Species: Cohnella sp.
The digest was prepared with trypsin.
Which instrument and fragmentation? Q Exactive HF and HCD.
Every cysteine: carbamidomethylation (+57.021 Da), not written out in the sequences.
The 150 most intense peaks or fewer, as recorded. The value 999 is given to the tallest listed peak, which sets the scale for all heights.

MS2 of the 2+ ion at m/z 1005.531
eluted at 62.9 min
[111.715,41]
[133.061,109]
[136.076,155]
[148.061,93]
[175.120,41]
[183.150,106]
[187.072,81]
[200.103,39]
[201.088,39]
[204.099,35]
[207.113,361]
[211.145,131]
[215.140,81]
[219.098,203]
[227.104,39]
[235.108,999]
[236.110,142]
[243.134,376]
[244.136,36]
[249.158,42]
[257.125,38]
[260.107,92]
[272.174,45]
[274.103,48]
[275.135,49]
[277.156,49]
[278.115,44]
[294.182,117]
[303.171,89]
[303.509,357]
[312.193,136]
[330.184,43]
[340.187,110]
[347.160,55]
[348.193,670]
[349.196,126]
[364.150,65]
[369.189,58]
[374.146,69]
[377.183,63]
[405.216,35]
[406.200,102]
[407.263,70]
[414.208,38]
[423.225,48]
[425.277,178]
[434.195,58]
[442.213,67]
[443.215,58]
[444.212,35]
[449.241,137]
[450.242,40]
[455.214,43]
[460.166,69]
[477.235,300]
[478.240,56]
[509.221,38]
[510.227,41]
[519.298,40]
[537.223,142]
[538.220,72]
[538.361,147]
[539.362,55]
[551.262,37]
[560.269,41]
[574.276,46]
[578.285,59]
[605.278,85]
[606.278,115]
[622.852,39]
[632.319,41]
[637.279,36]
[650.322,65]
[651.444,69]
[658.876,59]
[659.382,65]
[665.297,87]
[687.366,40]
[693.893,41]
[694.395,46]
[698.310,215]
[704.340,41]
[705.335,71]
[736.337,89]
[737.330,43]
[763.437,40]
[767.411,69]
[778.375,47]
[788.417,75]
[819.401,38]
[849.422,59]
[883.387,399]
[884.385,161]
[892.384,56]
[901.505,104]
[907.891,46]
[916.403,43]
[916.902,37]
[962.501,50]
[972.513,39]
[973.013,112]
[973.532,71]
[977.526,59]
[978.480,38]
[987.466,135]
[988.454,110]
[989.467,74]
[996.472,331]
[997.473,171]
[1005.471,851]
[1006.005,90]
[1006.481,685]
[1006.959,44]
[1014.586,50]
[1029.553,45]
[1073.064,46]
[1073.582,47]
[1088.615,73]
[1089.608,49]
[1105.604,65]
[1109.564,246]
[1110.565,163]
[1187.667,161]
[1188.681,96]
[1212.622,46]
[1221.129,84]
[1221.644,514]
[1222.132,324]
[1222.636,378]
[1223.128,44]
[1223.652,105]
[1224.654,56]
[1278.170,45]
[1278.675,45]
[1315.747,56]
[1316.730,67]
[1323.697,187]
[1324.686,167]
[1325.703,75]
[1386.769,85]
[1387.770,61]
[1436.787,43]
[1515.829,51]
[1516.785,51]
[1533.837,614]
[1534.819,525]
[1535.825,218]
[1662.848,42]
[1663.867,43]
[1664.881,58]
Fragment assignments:
136.076 → imm Y
148.061 → y1
183.150 → int(PI-CO)
200.103 → int(GAA)
201.088 → y2-H2O
207.113 → a2
211.145 → int(PI)
215.140 → int(IT)
219.098 → y2
227.104 → int(EP)
235.108 → b2
236.110 → b2 M+1
243.134 → int(LE)
244.136 → int(LE) M+1
249.158 → int(YL-CO)
277.156 → int(YL)
294.182 → int(PIT-H2O)
312.193 → int(PIT)
330.184 → b3-H2O
340.187 → int(LEP)
347.160 → y4
348.193 → b3
349.196 → b3 M+1
406.200 → int(YLE)
425.277 → int(PITL)
449.241 → a4
450.242 → a4 M+1
477.235 → b4
478.240 → b4 M+1
538.361 → int(PITLI)
539.362 → int(PITLI) M+1
574.276 → b5
651.444 → int(PITLII)
687.366 → b6
698.310 → y7
767.411 → y15^2
788.417 → b7
883.387 → y9
884.385 → y9 M+1
901.505 → b8
978.480 → y10-H2O
996.472 → y10
997.473 → y10 M+1
1014.586 → b9
1109.564 → y11
1110.565 → y11 M+1
1323.697 → y13
1436.787 → y14
1515.829 → y15-H2O
1516.785 → y15-NH3
1533.837 → y15
1662.848 → y16
Interpretation: AYLEPITLIIGQHDVGAAE
Estimated probability: 99%
Modified residues: none
Molecular formula: C91H144N22O29
Calculated monoisotopic mass: 2009.0470 Da
Share of listed intensity explained: 47%
Cleavages seen: 13 of 18
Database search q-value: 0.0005
Neutral mass: 2009.047 Da
Order taken from the database: A1-Y2, G11-Q12, H13-V15, G16-A17